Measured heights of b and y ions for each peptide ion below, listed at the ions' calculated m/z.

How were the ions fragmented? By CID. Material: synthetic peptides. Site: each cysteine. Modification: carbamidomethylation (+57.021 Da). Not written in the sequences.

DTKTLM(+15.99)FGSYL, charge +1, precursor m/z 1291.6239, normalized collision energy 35
439.219	20	y(4)
446.225	10	b(4)
559.309	70	b(5)
586.287	40	y(5)
706.344	130	b(6)
733.323	150	y(6)
846.407	150	y(7)
853.412	180	b(7)
910.434	100	b(8)
947.454	70	y(8)
997.466	240	b(9)
1075.549	180	y(9)
1160.529	759	b(10)
1176.597	999	y(10)

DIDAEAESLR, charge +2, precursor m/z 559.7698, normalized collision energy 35
175.119	80	y(1)
229.118	210	b(2)
288.203	70	y(2)
344.145	180	b(3)
375.235	280	y(3)
388.201	20	y(7)^2+
415.182	170	b(4)
445.714	70	y(8)^2+
502.256	80	y(9)^2+
504.278	240	y(4)
544.225	300	b(5)
575.315	470	y(5)
615.262	260	b(6)
704.357	370	y(6)
744.305	190	b(7)
775.394	250	y(7)
831.337	70	b(8)
890.421	999	y(8)
944.421	90	b(9)

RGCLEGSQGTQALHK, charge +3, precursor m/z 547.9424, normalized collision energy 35
187.584	14	b(3)^2+
284.172	194	y(2)
298.679	14	y(5)^2+
308.647	97	b(5)^2+
337.158	55	b(6)^2+
349.203	83	y(6)^2+
374.160	111	b(3)
377.714	180	y(7)^2+
380.674	222	b(7)^2+
397.256	125	y(3)
441.743	83	y(8)^2+
444.703	28	b(8)^2+
468.293	278	y(4)
473.214	208	b(9)^2+
485.259	153	y(9)^2+
487.245	375	b(4)
513.770	264	y(10)^2+
523.738	111	b(10)^2+
578.291	153	y(11)^2+
587.767	69	b(11)^2+
596.352	236	y(5)
616.287	624	b(5)
623.286	333	b(12)^2+
673.309	486	b(6)
679.828	55	b(13)^2+
697.399	264	y(6)
714.849	14	y(13)^2+
743.359	97	y(14)^2+
748.357	624	b(14)^2+
754.421	999	y(7)
760.341	347	b(7)
882.479	69	y(8)
888.399	194	b(8)
945.421	69	b(9)
969.511	14	y(9)
1026.533	42	y(10)
1046.468	42	b(10)
1358.648	28	b(13)

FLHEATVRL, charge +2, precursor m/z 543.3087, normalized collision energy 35
261.160	10	b(2)
288.203	20	y(2)
387.271	20	y(3)
398.219	130	b(3)
399.711	20	b(7)^2+
413.233	999	y(7)^2+
469.775	70	y(8)^2+
477.761	250	b(8)^2+
488.319	70	y(4)
527.261	70	b(4)
559.356	180	y(5)
598.298	30	b(5)
688.399	250	y(6)
699.346	10	b(6)
825.458	100	y(7)

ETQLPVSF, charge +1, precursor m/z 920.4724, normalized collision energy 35
359.156	20	b(3)
449.239	999	y(4)
472.240	120	b(4)
562.324	120	y(5)
569.293	20	b(5)
668.361	220	b(6)
690.382	40	y(6)
755.393	300	b(7)